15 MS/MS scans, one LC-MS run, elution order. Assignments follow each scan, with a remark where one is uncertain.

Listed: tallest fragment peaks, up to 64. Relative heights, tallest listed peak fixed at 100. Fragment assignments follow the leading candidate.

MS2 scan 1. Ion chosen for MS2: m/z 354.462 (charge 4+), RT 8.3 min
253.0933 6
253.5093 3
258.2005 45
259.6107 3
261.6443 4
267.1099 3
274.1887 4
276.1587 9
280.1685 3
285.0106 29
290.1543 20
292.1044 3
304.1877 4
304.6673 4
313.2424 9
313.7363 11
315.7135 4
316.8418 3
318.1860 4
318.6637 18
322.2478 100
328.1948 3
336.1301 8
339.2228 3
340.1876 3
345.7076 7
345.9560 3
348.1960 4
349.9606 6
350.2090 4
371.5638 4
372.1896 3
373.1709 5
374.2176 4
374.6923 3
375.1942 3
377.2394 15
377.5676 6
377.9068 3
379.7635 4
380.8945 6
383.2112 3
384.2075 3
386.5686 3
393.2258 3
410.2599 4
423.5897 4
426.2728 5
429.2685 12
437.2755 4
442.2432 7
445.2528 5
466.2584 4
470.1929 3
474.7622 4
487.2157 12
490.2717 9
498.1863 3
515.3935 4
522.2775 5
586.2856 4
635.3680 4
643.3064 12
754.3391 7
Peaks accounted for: nothing assigned
Best match: unidentified

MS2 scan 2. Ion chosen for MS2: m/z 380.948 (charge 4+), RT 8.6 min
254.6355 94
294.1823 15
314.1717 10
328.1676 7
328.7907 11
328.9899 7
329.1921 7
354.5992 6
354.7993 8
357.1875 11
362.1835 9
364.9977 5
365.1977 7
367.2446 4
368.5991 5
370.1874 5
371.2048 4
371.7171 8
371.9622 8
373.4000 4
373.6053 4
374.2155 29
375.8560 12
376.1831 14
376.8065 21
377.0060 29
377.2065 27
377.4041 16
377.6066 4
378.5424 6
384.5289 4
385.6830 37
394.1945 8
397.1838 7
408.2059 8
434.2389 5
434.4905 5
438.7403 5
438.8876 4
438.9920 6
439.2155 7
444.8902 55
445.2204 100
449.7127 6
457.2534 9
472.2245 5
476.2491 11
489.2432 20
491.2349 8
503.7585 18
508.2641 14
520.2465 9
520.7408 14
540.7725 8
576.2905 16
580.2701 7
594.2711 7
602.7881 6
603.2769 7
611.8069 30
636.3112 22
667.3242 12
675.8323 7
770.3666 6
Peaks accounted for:
m/z 294.1823: y2
m/z 384.5289: y9+++
m/z 408.2059: y10+++
m/z 476.2491: y7++
m/z 540.7725: y8++
m/z 576.2905: y9++
m/z 611.8069: y10++
m/z 667.3242: y11-NH3++
m/z 675.8323: y11++
Best match: AVQAAEKDREEFK
Estimated confidence: 90%
Runners-up: -
Probably mixed in: HRVDFDQAR/3 at m/z 381.86, with y3 374.2155, y4 489.2432, b4 508.2641, y5 636.3112

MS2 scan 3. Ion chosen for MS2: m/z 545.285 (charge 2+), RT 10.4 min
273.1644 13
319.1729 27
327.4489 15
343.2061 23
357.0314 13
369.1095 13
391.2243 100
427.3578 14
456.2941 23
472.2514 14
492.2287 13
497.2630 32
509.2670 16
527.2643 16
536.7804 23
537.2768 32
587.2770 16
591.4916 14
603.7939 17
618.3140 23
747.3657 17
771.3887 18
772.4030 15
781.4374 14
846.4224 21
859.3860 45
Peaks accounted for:
m/z 343.2061: b3
m/z 472.2514: b4
m/z 536.7804: parent-NH3++
m/z 587.2770: b5
m/z 618.3140: y5
m/z 747.3657: y6
m/z 846.4224: y7
Best match: RSVEDSLQR
Estimated confidence: 60%
Runners-up: SRLDAVEGSR (confidence 10%)
More than one sequence is compatible with the scan.

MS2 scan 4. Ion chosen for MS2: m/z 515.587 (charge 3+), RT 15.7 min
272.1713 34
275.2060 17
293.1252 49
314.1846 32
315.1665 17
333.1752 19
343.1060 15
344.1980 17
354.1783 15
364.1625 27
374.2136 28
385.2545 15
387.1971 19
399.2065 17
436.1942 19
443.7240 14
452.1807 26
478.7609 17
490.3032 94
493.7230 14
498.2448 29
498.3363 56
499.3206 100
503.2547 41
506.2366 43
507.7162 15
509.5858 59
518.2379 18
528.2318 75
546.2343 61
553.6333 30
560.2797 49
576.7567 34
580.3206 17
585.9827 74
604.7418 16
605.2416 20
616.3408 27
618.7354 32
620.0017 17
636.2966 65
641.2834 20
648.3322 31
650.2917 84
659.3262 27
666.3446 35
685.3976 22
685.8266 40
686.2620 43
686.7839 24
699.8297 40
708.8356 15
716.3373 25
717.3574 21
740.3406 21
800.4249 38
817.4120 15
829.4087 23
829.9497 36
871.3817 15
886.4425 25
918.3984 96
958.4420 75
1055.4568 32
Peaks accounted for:
m/z 314.1846: y5++
m/z 344.1980: int(PFV)
m/z 443.7240: y8++
m/z 490.3032: y4
m/z 509.5858: parent-H2O+++
m/z 518.2379: a4
m/z 528.2318: b9++
m/z 546.2343: b4
m/z 576.7567: b10++
m/z 641.2834: b11-H2O++
m/z 650.2917: b11++
m/z 699.8297: b12++
m/z 716.3373: b6
m/z 886.4425: y8
m/z 918.3984: b8
m/z 1055.4568: b9
Best match: MREELGSDHPFVK
Estimated confidence: 99%
Runners-up: -

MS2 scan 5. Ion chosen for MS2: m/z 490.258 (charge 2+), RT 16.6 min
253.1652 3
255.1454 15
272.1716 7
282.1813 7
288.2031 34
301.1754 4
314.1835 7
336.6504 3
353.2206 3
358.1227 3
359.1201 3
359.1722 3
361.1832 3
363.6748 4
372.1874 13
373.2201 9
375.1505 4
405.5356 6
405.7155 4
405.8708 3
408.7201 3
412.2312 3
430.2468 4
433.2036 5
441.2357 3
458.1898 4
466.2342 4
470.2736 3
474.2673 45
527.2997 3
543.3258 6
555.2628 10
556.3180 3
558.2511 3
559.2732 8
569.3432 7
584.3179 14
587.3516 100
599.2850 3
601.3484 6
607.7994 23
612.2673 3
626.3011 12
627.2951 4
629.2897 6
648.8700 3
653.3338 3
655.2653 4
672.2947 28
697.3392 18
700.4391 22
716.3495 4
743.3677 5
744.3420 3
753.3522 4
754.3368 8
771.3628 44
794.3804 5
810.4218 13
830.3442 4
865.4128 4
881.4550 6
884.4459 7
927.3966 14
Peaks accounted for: nothing assigned
Best match: no reliable match

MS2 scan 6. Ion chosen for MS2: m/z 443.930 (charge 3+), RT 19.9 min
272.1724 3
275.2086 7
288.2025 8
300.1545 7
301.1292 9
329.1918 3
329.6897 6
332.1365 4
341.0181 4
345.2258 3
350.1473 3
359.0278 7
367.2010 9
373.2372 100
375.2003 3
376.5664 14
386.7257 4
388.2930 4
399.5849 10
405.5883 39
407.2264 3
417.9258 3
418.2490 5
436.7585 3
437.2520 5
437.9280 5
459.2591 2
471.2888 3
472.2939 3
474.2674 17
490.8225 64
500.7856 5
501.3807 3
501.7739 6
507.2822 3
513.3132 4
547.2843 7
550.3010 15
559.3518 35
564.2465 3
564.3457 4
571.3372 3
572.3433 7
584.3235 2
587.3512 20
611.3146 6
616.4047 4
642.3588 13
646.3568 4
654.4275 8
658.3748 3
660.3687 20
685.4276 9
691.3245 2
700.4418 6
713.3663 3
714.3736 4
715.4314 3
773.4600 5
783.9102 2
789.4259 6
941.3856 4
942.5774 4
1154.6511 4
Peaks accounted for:
m/z 332.1365: b3-H2O
m/z 345.2258: y3
m/z 350.1473: b3
m/z 373.2372: y10+++
m/z 405.5883: y11+++
m/z 437.9280: parent-H2O+++
m/z 490.8225: y9++
m/z 559.3518: y10++
m/z 654.4275: y6
m/z 658.3748: int(PHGIRP)
Best match: DPHGIRPLVLGR
Estimated confidence: 55%
Runners-up: -

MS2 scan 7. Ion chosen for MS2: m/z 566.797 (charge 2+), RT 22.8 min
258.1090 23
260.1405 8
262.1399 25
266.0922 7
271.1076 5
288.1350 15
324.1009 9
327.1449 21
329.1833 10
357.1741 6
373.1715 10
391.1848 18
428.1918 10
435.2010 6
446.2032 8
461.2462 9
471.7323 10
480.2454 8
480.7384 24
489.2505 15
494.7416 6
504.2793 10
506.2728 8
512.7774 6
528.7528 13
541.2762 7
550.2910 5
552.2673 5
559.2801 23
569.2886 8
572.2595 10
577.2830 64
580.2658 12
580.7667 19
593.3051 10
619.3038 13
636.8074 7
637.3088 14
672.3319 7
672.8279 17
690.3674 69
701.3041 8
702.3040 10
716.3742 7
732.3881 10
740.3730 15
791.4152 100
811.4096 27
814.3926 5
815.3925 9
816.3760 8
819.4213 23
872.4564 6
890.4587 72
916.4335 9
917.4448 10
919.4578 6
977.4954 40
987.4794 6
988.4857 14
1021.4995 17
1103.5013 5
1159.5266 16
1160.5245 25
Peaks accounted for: nothing assigned
Best match: unknown
A peptide near this m/z would explain some peaks: AEGVALGDATLEHMER/3 at m/z 566.94, with b3 258.1090, b4 357.1741, y3 435.2010, y4 572.2595, y5 701.3041, y6 814.3926

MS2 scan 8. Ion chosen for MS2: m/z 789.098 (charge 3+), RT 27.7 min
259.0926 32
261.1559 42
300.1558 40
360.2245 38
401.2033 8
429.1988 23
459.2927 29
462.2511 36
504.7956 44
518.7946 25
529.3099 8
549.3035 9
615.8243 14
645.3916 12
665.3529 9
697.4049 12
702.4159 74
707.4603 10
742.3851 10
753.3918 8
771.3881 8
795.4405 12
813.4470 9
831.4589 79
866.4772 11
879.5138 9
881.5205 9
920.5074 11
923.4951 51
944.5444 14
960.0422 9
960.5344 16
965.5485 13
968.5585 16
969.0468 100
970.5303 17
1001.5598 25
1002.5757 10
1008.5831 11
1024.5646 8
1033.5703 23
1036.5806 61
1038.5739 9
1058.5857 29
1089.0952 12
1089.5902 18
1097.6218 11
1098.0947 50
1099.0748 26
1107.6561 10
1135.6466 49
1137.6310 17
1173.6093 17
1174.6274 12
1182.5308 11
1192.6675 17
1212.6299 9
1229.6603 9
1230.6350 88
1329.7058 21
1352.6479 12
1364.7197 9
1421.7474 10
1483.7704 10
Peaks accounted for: nothing assigned
Best match: no confident match

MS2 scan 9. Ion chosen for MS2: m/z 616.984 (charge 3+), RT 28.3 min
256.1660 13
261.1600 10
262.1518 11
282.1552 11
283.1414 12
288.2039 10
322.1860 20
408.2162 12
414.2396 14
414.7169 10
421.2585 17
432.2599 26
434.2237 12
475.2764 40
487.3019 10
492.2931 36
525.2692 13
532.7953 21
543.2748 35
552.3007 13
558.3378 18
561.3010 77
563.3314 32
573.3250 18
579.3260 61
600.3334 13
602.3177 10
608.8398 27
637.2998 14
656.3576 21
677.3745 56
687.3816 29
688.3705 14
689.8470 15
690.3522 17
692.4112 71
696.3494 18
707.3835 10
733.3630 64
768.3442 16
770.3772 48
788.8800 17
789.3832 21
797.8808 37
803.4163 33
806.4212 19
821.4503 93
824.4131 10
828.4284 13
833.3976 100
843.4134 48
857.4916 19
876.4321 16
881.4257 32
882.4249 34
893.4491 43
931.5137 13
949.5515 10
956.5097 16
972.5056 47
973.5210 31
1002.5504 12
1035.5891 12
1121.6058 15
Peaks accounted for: nothing assigned
Best match: unknown

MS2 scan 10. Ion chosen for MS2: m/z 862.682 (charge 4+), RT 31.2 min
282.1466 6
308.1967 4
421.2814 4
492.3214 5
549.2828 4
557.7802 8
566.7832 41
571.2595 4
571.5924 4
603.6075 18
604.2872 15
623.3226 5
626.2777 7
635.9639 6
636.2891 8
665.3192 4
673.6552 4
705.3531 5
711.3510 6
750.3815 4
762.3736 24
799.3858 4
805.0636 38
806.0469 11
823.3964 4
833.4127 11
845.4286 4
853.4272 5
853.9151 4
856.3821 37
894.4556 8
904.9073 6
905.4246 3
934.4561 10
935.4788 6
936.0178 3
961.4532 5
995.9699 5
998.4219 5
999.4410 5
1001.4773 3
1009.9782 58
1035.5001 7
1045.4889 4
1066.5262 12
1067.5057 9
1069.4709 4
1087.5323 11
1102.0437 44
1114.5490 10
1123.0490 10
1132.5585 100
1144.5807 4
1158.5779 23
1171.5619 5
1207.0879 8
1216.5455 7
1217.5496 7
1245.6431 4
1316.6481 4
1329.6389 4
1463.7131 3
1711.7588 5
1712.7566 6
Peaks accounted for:
m/z 308.1967: int(LPP)
m/z 421.2814: int(LPPL)
m/z 492.3214: int(PPLIA)
m/z 557.7802: y12-H2O++
m/z 566.7832: y12++
m/z 571.2595: b15+++
m/z 571.5924: b15+++ M+1
m/z 603.6075: b16+++
m/z 623.3226: y13++
m/z 635.9639: b17+++
m/z 673.6552: b18+++
m/z 705.3531: y7
m/z 711.3510: b19+++
m/z 762.3736: y8
m/z 805.0636: b22+++
m/z 833.4127: y9
m/z 856.3821: b15++
m/z 904.9073: b16++
m/z 934.4561: y10
m/z 1009.9782: b18++
m/z 1035.5001: y11
m/z 1066.5262: b19++
m/z 1102.0437: b20++
m/z 1114.5490: y12-H2O
m/z 1132.5585: y12
m/z 1158.5779: b21++
m/z 1245.6431: y13
m/z 1711.7588: b15
m/z 1712.7566: b15 M+1
Best match: YDDAKGGDQYVRDDLPPLIAIPTTAGTGSEVGR
Estimated confidence: 90%
Runners-up: -

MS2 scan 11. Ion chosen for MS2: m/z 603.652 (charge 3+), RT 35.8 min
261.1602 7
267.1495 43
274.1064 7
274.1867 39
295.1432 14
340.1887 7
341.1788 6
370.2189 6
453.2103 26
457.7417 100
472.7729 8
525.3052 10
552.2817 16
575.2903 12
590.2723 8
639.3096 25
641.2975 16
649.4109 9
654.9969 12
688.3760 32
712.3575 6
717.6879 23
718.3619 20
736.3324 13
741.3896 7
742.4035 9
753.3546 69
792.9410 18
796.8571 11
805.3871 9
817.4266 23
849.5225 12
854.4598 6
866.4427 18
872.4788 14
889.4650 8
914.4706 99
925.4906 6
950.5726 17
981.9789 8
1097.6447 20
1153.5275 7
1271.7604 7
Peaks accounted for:
m/z 453.2103: y3
m/z 525.3052: b6-H2O
m/z 552.2817: y4
m/z 639.3096: y5
m/z 736.3324: y6-NH3
m/z 753.3546: y6
m/z 854.4598: b9-H2O
m/z 866.4427: y7
m/z 872.4788: b9
m/z 925.4906: b10-H2O
m/z 1153.5275: y10
Best match: IALGSTITDAINSVYDR
Estimated confidence: 90%
Runners-up: -

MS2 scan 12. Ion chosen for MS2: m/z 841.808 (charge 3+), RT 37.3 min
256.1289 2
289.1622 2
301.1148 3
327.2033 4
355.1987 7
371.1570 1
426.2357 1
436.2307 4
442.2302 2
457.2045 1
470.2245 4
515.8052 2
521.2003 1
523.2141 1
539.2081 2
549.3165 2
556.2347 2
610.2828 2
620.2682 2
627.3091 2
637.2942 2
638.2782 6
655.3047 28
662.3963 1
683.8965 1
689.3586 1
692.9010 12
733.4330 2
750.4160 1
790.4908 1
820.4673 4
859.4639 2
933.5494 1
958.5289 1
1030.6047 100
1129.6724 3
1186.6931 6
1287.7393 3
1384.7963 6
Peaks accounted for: nothing assigned
Best match: not identified

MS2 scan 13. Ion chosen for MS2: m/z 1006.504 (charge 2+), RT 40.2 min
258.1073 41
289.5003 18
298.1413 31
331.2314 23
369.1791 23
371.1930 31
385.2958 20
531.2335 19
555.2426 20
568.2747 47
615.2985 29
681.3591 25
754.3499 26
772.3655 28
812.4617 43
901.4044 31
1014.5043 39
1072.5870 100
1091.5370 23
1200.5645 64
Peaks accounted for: nothing assigned
Best match: none found

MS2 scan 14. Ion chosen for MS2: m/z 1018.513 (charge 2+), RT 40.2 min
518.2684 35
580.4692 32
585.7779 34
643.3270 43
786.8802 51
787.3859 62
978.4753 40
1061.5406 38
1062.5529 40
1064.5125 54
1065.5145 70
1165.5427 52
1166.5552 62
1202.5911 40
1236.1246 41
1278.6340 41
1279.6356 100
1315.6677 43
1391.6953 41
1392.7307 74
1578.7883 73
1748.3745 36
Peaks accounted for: nothing assigned
Best match: no peptide assigned

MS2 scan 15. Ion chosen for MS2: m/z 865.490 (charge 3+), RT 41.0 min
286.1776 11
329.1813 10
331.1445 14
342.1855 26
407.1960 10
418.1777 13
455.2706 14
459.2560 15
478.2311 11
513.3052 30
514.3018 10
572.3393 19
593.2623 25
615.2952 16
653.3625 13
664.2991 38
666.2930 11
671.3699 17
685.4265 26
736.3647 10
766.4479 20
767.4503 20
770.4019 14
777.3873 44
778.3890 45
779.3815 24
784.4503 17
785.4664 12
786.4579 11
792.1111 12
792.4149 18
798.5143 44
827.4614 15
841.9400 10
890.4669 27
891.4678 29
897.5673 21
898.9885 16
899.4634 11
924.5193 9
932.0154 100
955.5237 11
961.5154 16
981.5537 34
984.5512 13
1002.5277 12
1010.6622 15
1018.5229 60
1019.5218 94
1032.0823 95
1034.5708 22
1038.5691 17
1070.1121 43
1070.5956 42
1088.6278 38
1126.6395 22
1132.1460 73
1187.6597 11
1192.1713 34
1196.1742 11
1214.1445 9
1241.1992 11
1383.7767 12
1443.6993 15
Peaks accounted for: nothing assigned
Best match: no peptide assigned
A peptide near this m/z would explain some peaks: LPMIATLNDLKEEDLVIILSQPK/3 at m/z 865.15, with b3 342.1855, b4 455.2706, y4 459.2560, y5 572.3393, y6 685.4265, y9 1010.6622, y12 1383.7767

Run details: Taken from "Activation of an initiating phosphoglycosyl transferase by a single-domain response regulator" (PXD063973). Species of origin: Myxococcus xanthus DK 1622. The sample: strain: DK1622 background; material: cells. The enzyme used for digestion was trypsin. How were the spectra acquired? On Orbitrap Exploris 480, using HCD.